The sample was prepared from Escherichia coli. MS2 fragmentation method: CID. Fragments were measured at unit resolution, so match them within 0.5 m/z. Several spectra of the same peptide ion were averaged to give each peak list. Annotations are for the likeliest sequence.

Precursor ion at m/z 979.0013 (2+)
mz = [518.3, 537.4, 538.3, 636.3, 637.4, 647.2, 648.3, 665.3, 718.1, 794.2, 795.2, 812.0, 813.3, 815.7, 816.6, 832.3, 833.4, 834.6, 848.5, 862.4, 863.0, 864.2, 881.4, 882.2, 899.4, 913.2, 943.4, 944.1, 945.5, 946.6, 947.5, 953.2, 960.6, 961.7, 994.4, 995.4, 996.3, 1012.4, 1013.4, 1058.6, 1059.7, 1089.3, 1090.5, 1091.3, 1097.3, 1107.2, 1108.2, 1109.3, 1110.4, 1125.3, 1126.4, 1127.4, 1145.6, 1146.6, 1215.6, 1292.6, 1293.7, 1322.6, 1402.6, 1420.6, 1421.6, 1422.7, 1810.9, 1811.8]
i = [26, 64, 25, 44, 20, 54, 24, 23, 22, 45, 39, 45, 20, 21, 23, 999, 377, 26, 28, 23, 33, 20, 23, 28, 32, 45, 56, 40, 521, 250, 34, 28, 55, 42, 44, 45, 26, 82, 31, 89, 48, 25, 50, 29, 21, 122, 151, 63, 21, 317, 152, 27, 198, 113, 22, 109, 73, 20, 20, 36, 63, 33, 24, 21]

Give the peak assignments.
636.3 (y5+), 832.3 (y7+), 945.5 (y8+), 1058.6 (y9+), 1145.6 (y10+), 1292.6 (y11+), 1421.6 (y12+), 665.3 (b5+), 812.0 (b6+), 899.4 (b7+), 1012.4 (b8+), 1125.3 (b9+), 1420.6 (b12+), 647.2 (b5-H2O+), 794.2 (b6-H2O+), 881.4 (b7-H2O+), 882.2 (b7-NH3+), 994.4 (b8-H2O+), 995.4 (b8-NH3+), 1107.2 (b9-H2O+), 1108.2 (b9-NH3+), 1402.6 (b12-H2O+), 637.4 (y5+ isotope), 648.3 (b5-H2O+ isotope), 833.4 (y7+ isotope), 946.6 (y8+ isotope), 996.3 (b8-NH3+ isotope), 1013.4 (b8+ isotope), 1059.7 (y9+ isotope), 1109.3 (b9-NH3+ isotope), 1126.4 (b9+ isotope), 1146.6 (y10+ isotope), 1293.7 (y11+ isotope), 1422.7 (y12+ isotope)

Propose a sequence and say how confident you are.
#1 EYNEEFSLLPVVNYLK (0.99)

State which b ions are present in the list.
b5, b6, b7, b8, b9 and b12.

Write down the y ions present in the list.
y5, y7, y8, y9, y10, y11 and y12.

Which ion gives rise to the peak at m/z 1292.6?
The ion y11+ accounts for m/z 1292.6: the last 11 residues (FSLLPVVNYLK), charge 1+.